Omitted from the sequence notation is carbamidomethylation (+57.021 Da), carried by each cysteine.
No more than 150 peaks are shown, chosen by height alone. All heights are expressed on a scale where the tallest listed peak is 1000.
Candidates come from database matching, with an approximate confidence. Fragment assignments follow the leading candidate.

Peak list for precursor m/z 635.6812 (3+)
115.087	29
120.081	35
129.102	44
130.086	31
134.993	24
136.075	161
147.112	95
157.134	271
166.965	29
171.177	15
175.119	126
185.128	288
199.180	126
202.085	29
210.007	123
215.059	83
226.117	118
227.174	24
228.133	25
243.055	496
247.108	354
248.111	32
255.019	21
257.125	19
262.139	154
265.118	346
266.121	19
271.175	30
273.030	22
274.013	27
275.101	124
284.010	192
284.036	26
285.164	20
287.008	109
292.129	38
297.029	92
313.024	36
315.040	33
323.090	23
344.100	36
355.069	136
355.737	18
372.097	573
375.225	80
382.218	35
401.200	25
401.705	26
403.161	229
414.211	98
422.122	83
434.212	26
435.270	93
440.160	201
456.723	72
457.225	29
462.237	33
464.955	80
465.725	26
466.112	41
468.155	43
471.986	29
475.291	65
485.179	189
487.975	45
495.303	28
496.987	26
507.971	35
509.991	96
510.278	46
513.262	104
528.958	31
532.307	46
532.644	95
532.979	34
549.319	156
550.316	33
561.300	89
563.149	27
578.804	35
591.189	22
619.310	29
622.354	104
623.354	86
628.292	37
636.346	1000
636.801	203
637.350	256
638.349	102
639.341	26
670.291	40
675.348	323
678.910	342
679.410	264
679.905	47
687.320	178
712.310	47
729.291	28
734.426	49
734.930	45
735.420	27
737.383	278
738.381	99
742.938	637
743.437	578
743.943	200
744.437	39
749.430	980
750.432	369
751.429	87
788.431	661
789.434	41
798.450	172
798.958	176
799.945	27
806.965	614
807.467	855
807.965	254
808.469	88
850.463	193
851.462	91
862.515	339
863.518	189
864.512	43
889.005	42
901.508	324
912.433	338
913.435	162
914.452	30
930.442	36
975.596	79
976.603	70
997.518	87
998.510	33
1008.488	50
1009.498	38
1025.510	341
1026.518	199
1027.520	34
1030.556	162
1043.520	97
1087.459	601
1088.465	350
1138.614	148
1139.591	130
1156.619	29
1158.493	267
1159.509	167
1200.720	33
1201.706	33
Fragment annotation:
749.430	y6
807.467	y13^2 13C
742.938	y12^2
806.965	y13^2
743.437	y12^2 13C
750.432	y6 13C
265.118	a2
678.910	y11^2
1025.510	b8-H2O
862.515	y7
912.433	b7-H2O
679.410	y11^2 13C
807.965	y13^2 13C2
403.161	b3-H2O
743.943	y12^2 13C2
1026.518	b8-H2O 13C
863.518	y7 13C
687.320	b5-H2O
798.958	y13-NH3^2 13C
798.450	y13-NH3^2
913.435	b7-H2O 13C
136.075	Y immonium
549.319	y4
1138.614	b9-H2O
1139.591	b9-NH3
175.119	y1
275.101	b2-H2O
513.262	b8-H2O^2
1043.520	b8
435.270	y3
808.469	y13^2 13C3
751.429	y6 13C2
375.225	y6^2
975.596	y8
456.723	b7-H2O^2
976.603	y8 13C
734.426	y12-NH3^2
510.278	int. QQRP
734.930	y12-NH3^2 13C
930.442	b7
578.804	b9^2
120.081	F immonium
382.218	int. QRP
1027.520	b8-H2O 13C2
462.237	int. ISNF
1200.720	y10
271.175	y2-NH3
1156.619	b9
457.225	b7-H2O^2 13C
619.310	y5-NH3
495.303	int. RPQL
465.725	b7^2
266.121	a2 13C
Sequence: EYQQRPQLLISNFIR (prob. 0.99)
PTMs: none
Theoretical neutral mass: 1904.0268 Da
Matched intensity: 47%
From protein: Uridine phosphorylase 2 (UPP2, O95045)
Order taken from the database: E1-Y2, P6-Q7, I10-S11, F13-I14

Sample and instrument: The sample under study is from Homo sapiens. The spectra were recorded with HCD fragmentation.